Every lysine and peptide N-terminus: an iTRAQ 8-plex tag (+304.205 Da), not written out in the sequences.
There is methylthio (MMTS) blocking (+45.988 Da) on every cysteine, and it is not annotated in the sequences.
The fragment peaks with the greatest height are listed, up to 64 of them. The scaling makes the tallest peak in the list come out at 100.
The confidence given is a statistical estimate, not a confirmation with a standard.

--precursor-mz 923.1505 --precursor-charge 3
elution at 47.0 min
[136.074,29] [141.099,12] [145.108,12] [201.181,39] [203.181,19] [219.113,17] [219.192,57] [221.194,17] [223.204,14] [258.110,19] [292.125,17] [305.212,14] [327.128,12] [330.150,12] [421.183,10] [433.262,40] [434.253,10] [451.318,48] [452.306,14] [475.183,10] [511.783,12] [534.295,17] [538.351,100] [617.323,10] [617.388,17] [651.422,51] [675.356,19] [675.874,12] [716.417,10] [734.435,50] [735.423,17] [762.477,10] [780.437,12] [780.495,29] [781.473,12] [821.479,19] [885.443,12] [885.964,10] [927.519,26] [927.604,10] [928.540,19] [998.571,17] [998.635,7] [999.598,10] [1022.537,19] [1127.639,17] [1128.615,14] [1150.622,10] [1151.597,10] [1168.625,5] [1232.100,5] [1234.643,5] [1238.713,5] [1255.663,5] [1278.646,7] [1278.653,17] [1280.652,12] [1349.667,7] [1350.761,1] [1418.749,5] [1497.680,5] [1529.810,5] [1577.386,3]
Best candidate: QTTVSNSQQAYQEAFEISK
Assignment confidence: 99%
Modifications: only the fixed ones; Calculated monoisotopic mass: 2766.4286 Da; Explained intensity: 39%; From protein: 14-3-3 protein beta/alpha (YWHAB, P31946); Protein positions: 141-159; Precursor neutral mass: 2766.430 Da; Stretches of unproven order: Q1-V4, N6-S7, A14-E16
What each peak is: y1 +K = 451.318, y2 +S = 538.351, y3 +I = 651.422, y6 +AFE = 998.571, y7 +E = 1127.639, y8 +Q = 1255.663, y9 +Y = 1418.749, b4 = 734.435, b5 +S = 821.479, b7 +NS = 1022.537, b8 +Q = 1150.622, b9 +Q = 1278.653, y4-H2O = 762.477, b4-H2O = 716.417, Y immonium = 136.074, tag ion = 305.212

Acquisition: Origin (species): Homo sapiens. Recorded for this sample: strain: Calu-3; material: cells. Peptides were produced with trypsin as the protease. Note that the instrument was TripleTOF 5600.